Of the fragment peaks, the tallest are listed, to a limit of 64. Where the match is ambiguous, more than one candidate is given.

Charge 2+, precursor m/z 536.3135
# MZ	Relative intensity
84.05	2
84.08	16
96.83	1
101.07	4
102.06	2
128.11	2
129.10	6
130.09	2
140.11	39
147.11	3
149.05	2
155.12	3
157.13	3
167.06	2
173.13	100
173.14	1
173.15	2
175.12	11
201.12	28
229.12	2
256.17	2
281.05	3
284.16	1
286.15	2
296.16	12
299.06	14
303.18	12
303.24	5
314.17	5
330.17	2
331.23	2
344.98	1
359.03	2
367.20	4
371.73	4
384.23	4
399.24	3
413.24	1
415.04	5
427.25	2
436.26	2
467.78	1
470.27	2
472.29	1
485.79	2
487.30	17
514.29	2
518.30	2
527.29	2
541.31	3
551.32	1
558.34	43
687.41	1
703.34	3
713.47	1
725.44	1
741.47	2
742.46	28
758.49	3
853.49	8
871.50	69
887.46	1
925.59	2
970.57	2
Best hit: TVEK[Propionyl]AK[Propionyl]QR [highly likely, 90%]
Calculated monoisotopic mass: 1070.6084 Da; Explained intensity: 72%; Protein's organism: Homo sapiens; Order not fixed by the main ion series: none
Fragment annotation:
84.05 → immonium E-H2O
101.07 → immonium Q
102.06 → immonium E
173.13 → a2
175.12 → y1
201.12 → b2
229.12 → internal-VE
256.17 → internal-K[Propionyl]A
284.16 → b5-H2O^2+
286.15 → y2-NH3
296.16 → internal-EK[Propionyl]-H2O
303.18 → y2
314.17 → internal-EK[Propionyl]
330.17 → b3
371.73 → y5^2+
384.23 → internal-AK[Propionyl]Q
413.24 → internal-VEK[Propionyl]
427.25 → y6-H2O^2+
436.26 → y6^2+
470.27 → y3-NH3
485.79 → y7^2+
487.30 → y3
514.29 → b4
541.31 → y4-NH3
558.34 → y4
725.44 → y5-NH3
742.46 → y5
853.49 → y6-H2O
871.50 → y6
970.57 → y7

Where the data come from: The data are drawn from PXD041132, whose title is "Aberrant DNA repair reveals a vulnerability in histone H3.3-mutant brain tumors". The biological source of the sample is Homo sapiens. Conditions of this sample: strain: U2OS; material: cells (histone gel bands from total extract). The digestion used trypsin. Recorded with HCD fragmentation (instrument: Q Exactive HF).